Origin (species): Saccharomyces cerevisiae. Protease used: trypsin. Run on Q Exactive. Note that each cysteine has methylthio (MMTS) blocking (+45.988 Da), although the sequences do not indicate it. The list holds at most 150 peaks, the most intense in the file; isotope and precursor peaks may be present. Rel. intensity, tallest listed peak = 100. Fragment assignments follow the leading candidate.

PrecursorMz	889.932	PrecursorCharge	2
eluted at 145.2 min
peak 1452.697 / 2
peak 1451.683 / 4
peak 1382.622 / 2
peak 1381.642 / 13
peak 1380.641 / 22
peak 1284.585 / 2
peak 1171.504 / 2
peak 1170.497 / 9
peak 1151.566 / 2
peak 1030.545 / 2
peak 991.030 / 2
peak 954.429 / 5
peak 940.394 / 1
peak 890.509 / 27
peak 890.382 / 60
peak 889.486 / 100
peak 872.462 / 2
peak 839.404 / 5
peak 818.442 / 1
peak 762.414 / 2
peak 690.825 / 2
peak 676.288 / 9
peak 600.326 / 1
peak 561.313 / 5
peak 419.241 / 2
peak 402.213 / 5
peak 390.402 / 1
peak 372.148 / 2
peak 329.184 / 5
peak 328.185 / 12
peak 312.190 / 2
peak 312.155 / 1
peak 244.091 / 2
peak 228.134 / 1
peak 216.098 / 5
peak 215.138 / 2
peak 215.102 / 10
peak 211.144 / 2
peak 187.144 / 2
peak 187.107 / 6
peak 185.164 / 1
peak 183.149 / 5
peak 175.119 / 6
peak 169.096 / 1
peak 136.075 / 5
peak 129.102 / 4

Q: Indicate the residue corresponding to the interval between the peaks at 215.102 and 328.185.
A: Taking the difference yields 113.083, in agreement with leucine or isoleucine (L/I), residue mass 113.084.

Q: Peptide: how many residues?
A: Length: 15 residues.

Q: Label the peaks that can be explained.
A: imm(Y) = 136.075, AP internal = 169.096, y1 = 175.119, PL-CO internal = 183.149, a2 = 187.107, LT-CO internal = 187.144, PL internal = 211.144, b2 = 215.102, LT internal = 215.138, PLT internal = 312.190, b3 = 328.185, y4 = 561.313, y11++ = 690.825, y6 = 839.404, y7 = 954.429, y9 = 1170.497, y9 iso1 = 1171.504, y11 = 1380.641, y11 iso1 = 1381.642, y12 = 1451.683, y12 iso1 = 1452.697

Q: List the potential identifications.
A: DVIAPLTDDYDVWTR
P(correct): 0.99
Other candidates: none

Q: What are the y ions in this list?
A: y1, y4, y6, y7, y9, y11 and y12.

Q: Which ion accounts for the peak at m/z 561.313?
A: m/z 561.313 is labelled y4, which refers to the last 4 residues (VWTR), charge 1+.